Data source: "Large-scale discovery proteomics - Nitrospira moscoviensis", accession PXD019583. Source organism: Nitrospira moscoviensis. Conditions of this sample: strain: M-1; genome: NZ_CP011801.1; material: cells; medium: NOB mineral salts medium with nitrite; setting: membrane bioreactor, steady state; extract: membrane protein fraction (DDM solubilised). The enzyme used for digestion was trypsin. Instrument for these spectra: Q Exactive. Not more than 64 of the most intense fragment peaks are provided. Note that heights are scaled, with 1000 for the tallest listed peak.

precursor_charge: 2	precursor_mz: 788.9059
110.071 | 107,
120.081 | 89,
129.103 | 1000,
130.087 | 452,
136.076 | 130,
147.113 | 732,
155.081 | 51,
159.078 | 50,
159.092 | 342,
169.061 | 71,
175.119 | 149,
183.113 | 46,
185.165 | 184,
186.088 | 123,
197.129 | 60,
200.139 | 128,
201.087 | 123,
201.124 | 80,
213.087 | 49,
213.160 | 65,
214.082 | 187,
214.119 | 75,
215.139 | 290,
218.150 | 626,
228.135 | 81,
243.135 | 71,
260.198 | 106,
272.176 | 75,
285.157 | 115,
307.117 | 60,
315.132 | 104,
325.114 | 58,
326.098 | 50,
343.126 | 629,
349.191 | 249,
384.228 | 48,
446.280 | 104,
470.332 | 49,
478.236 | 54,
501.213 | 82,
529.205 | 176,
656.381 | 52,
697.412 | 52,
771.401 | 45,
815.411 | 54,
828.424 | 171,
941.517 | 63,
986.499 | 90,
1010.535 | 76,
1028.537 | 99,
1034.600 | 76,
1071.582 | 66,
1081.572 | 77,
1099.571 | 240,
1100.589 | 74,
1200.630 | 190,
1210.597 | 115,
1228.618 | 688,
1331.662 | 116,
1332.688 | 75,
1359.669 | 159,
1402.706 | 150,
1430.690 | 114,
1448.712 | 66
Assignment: ELSGLRGDLSAEMAK
Reliability: 99%
Modified residues: none
Calculated monoisotopic mass: 1575.7927 Da
Explained intensity: 61%
Bonds covered: 9 of 14
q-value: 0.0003
Protein: Putative Outer membrane protein, OmpA/MotB family (NITMOv2_0198, A0A0K2G6R5)
Protein positions: 254-268
Protein's organism: Nitrospira moscoviensis
Neutral mass: 1575.797 Da
Residues the ladder does not order: E1-L2, S3-R6, G7-D8
Fragment ions:
129.103: y1-H2O
130.087: y1-NH3
147.113: y1
159.078: int(SA)
200.139: y2-H2O
201.087: int(AE)
201.124: y2-NH3
215.139: a2
218.150: y2
243.135: b2
349.191: y3
478.236: y4
656.381: b6
828.424: b8
941.517: b9
1010.535: b10-H2O
1028.537: b10
1071.582: a11
1081.572: b11-H2O
1099.571: b11
1200.630: a12
1210.597: b12-H2O
1228.618: b12
1331.662: a13
1359.669: b13
1402.706: a14
1430.690: b14